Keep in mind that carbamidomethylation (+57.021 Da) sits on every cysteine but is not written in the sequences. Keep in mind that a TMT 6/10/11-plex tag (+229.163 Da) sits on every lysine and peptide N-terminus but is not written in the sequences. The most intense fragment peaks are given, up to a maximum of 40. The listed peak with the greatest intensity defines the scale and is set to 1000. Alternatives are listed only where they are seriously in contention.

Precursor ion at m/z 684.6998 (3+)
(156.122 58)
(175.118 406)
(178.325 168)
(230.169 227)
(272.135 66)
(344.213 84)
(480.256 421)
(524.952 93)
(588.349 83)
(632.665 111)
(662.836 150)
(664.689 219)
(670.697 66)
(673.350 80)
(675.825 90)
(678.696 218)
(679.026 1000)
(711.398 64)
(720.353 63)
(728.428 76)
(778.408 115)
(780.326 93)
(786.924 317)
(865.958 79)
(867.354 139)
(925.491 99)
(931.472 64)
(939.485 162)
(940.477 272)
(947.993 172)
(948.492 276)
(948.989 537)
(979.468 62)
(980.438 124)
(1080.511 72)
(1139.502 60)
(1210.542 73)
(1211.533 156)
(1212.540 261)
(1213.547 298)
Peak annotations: 679.026 prec-NH3(3+); 480.256 y4; 175.118 y1; 786.924 b9(2+); 230.169 intact tag; 678.696 prec-H2O(3+); 939.485 b12(2+); 662.836 y9(2+); 778.408 b9-NH3(2+); 344.213 b1; 865.958 b11(2+); 728.428 b4; 272.135 int(RD); 711.398 b4-NH3; 720.353 y10(2+)
Ranked matches:
* NIRDNEEKDSAFR: secure, 99%
Chemical formula: C81[13C]8H144N24[15N]2O29; Theoretical neutral mass: 2051.0802 Da; Precursor error: -1.3 ppm; Share of listed intensity explained: 48%; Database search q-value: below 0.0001; Measured neutral mass: 2051.078 Da; Residues the ladder does not order: I2-R3, N5-D9, S10-A11
Likely also present: CCTESLVNR, 2+, precursor 684.33. Ions: 588.349 y5; 780.326 b4; 867.354 b5; 980.438 b6

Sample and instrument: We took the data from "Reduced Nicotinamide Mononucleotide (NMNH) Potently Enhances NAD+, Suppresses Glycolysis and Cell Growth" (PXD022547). The specimen is from Homo sapiens. Sample details: material: cultured cells. Peptides were generated by digestion with trypsin. Note that the data were acquired on Orbitrap Fusion Lumos with HCD fragmentation.